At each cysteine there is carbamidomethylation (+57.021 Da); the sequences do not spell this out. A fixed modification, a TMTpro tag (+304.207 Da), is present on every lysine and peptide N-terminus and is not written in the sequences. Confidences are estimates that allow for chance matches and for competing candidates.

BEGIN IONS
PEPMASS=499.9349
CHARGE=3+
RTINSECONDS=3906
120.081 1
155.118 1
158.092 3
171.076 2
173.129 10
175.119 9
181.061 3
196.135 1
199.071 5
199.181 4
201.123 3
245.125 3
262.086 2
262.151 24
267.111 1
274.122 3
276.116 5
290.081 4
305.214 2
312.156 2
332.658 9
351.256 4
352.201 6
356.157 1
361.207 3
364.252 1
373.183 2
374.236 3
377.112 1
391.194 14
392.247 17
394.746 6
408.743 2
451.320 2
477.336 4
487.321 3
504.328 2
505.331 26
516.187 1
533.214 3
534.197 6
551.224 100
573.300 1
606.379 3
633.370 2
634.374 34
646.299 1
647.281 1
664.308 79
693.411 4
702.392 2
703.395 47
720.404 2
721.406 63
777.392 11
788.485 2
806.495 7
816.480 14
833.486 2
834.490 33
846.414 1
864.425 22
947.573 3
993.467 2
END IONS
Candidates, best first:
#1 SLESLICESR (prob. 0.99)
Mods: only the fixed ones | Calculated monoisotopic mass: 1496.7829 Da | Share of listed intensity explained: 91% | Backbone bonds with an ion: 9 of 9 | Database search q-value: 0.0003 | Source protein: Unconventional myosin-VI (Myo6, Q64331) | Protein positions: 604-613 | Observed mass: 1496.783 Da | Termini: one end was not made by the enzyme
Fragment assignments: 158.092 = y1-17; 173.129 = internal SL-28; 175.119 = y1; 201.123 = internal SL; 245.125 = y2-17; 262.086 = internal CE-28; 262.151 = y2; 267.111 = y4-18^2+; 274.122 = internal IC; 276.116 = y4^2+; 290.081 = internal CE; 305.214 = tag ion; 332.658 = y5^2+; 364.252 = a1; 373.183 = y3-18; 377.112 = internal CES; 391.194 = y3; 392.247 = b1; 477.336 = a2; 487.321 = b2-18; 505.331 = b2; 533.214 = y4-18; 534.197 = y4-17; 551.224 = y4; 606.379 = a3; 634.374 = b3; 646.299 = y5-18; 647.281 = y5-17; 664.308 = y5; 693.411 = a4; 703.395 = b4-18; 721.406 = b4; 777.392 = y6; 806.495 = a5; 816.480 = b5-18; 834.490 = b5; 846.414 = y7-18; 864.425 = y7; 947.573 = b6; 993.467 = y8

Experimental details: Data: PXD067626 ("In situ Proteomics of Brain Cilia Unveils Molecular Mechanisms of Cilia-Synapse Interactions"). organism=Mus musculus. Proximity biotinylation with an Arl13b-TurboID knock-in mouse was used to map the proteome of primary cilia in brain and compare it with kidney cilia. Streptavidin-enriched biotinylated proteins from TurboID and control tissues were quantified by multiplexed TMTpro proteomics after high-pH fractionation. Experimental condition: extract: streptavidin-enriched biotinylated proteins; fraction: fraction 5. The sample was digested using trypsin. MS/MS fragmentation: HCD.